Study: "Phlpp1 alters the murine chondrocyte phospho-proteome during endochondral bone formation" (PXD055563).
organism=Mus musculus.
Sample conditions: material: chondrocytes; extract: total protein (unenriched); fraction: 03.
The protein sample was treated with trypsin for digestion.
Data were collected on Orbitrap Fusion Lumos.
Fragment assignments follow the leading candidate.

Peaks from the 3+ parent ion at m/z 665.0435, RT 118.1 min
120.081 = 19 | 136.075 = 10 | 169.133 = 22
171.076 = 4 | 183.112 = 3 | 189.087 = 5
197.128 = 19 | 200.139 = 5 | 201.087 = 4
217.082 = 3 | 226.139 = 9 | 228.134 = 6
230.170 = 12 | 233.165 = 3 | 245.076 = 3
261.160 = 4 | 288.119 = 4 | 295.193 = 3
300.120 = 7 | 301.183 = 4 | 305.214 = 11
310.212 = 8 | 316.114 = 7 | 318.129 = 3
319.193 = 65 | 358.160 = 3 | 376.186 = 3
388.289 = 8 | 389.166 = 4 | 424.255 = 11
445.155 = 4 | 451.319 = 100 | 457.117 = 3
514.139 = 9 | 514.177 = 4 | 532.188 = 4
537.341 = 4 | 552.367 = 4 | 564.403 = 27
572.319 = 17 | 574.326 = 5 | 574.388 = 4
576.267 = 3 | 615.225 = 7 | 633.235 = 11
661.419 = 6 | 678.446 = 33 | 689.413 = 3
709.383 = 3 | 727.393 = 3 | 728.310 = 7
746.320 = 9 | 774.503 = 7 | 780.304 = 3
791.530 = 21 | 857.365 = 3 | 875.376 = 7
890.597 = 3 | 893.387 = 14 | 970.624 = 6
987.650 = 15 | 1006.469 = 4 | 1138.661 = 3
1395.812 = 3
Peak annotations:
imm(F) 120.081
int(PV-CO) 169.133
b2-H2O 171.076
b2 189.087
int(PV) 197.128
int(LN-CO) 200.139
int(EA) 201.087
int(SE) 217.082
int(LN) 228.134
int(IF-CO) 233.165
int(ED) 245.076
int(IF) 261.160
int(SEA) 288.119
b3-H2O 300.120
tag ion 305.214
int(IPV) 310.212
int(AED) 316.114
b3 318.129
int(EDI) 358.160
int(DIF) 376.186
b4 389.166
int(PVLN) 424.255
int(EAED) 445.155
y1 451.319
int(PVLNI) 537.341
y2 564.403
b6-H2O 615.225
b6 633.235
y3-NH3 661.419
y3 678.446
b7-H2O 728.310
b7 746.320
y4-NH3 774.503
y4 791.530
b8-H2O 875.376
y5 890.597
b8 893.387
y6-NH3 970.624
y6 987.650
b9 1006.469
Candidates, best first:
#1 TSEAEDIFIPVLNIK[+304.2071] [0.99]
Modifications: a TMTpro tag on K15
Molecular formula: C85[13C]7H150N18[15N]2O28
Precursor error: -0.9 ppm
Explained intensity: 70%
Protein: Exopolyphosphatase PRUNE1 (Prune1, Q8BIW1)
Protein positions: 45-59
Observed mass: 1992.109 Da